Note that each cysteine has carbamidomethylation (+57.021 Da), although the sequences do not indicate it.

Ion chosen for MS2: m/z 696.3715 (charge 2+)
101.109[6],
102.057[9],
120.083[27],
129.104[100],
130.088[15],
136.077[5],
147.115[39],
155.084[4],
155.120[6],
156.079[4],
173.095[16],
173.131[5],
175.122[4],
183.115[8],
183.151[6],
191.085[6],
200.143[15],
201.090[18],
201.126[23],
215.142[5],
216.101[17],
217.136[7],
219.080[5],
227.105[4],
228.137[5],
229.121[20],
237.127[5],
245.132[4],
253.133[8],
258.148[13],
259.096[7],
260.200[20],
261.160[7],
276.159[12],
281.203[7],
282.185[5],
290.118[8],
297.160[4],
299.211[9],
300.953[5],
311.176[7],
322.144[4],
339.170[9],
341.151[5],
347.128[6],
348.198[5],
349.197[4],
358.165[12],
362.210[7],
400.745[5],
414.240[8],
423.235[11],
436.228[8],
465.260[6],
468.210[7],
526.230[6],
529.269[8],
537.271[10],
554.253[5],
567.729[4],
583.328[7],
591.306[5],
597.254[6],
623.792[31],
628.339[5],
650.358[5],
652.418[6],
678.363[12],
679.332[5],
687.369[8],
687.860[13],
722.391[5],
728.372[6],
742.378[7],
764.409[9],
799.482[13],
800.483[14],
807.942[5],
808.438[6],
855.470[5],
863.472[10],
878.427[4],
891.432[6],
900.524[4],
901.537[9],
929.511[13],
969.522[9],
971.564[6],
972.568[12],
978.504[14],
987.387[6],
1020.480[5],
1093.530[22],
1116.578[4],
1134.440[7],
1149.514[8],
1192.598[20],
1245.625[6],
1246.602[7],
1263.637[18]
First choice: KAVDDVNLNFEK
Assignment confidence: 0.99
PTMs: none
Monoisotopic mass: 1390.7092 Da
Precursor mass error: +13.8 ppm
Bonds covered: 11 of 11
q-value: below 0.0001
Precursor neutral mass: 1390.728 Da
Stretches of unproven order: none
Peak annotations:
  147.115 y1 +K
  276.159 y2 +E
  537.271 y4 +NF
  650.358 y5 +L
  764.409 y6 +N
  863.472 y7 +V
  978.504 y8 +D
  1093.530 y9 +D
  1192.598 y10 +V
  1263.637 y11 +A
  200.143 b2 +KA
  299.211 b3 +V
  414.240 b4 +D
  529.269 b5 +D
  628.339 b6 +V
  742.378 b7 +N
  855.470 b8 +L
  969.522 b9 +N
  1116.578 b10 +F
  1245.625 b11 +E
  129.104 y1-H2O
  130.088 y1-NH3
  258.148 y2-H2O
  423.235 y7-H2O^2
  1246.602 y11-NH3
  183.115 b2-NH3
  281.203 b3-H2O
  282.185 b3-NH3
  101.109 a1
  687.369 prec-H2O^2
  687.860 prec-NH3^2
  102.057 E immonium
  120.083 F immonium

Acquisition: Sample conditions: material: bacterial cells; medium: meat simulation medium; time: exponential growth phase. Digestion of the proteins employed trypsin. Instrument used: Q Exactive HF-X. Fragmentation used: HCD.